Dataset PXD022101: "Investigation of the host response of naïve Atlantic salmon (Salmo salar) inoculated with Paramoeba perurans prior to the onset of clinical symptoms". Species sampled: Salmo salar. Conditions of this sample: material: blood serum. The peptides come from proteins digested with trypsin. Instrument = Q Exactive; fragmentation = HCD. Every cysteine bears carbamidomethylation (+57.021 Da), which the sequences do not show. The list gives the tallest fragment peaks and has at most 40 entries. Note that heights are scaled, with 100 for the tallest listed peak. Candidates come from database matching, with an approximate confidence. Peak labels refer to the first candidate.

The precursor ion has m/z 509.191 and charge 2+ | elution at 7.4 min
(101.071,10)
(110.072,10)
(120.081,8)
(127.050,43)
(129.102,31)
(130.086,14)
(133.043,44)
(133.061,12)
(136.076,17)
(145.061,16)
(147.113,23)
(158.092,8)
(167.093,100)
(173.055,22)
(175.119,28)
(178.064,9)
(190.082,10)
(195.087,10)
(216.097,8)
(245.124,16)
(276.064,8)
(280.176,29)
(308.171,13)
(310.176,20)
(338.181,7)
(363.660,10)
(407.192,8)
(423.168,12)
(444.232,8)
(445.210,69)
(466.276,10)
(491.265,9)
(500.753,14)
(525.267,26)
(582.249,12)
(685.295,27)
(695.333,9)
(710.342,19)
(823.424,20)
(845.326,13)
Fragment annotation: 147.113 y1 | 310.176 y2 | 525.267 y4 | 685.295 y5 | 845.326 y6 | 423.168 y6^2 | 173.055 b2 | 129.102 y1-18 | 130.086 y1-17 | 407.192 y3-17 | 145.061 a2 | 133.043 imm. C(cam) | 136.076 imm. Y
Matches: {"GDCCTNYK": "99%"}
Molecular formula: C39H60N12O16S2 | Calculated mass: 1016.3692 Da | Matched intensity: 35% | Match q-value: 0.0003 | Precursor neutral mass: 1016.367 Da | Order not fixed by the main ion series: G1-D2, T5-N6